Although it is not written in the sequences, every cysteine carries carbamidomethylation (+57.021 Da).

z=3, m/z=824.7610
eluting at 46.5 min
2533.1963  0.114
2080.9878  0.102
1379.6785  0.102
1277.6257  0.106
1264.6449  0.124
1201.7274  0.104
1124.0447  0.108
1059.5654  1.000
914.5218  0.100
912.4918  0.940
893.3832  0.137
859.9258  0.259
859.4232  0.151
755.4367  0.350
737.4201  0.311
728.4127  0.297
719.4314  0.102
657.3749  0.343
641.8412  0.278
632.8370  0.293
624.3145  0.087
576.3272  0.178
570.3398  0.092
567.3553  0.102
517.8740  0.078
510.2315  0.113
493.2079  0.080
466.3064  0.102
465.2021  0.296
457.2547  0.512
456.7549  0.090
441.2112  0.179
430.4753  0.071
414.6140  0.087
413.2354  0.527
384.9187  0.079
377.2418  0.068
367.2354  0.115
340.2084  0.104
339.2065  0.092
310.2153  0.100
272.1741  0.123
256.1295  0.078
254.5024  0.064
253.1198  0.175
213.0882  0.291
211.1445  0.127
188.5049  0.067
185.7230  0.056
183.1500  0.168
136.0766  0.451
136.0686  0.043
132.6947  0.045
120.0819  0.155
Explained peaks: F immonium = 120.0819; a2 = 183.1500; b2 = 211.1445; internal TPG = 256.1295; y2 = 272.1741; b3 = 310.2153; b4 = 367.2354; y8^2 = 413.2354; internal PGTGQ = 441.2112; y9^2 = 456.7549; y4 = 457.2547; b5 = 466.3064; b6 = 567.3553; y5 = 570.3398; y6 = 657.3749; y7 = 728.4127; b8-H2O = 737.4201; b8 = 755.4367; y17^2 = 859.4232; y17^2 iso1 = 859.9258; y9 = 912.4918; y10 = 1059.5654; b14-H2O = 1264.6449; y12 = 1277.6257
Best candidate: PLVGVTSTPGTGQSMFSPASIGQPR
Certainty: 99%
PTMs: none
Chemical formula: C107H174N30O35S
Calculated monoisotopic mass: 2471.2479 Da
Source protein: Nucleoporin NUP35 (NUP35, Q8NFH5)
Residues: 122-146
Species: Homo sapiens
Measured neutral mass: 2471.261 Da
Residues whose order the peaks leave open: P1-L2, S7-T8, P9-Q13, S14-M15, G22-Q23, P24-R25

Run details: Sample from Homo sapiens. Fragmentation | HCD.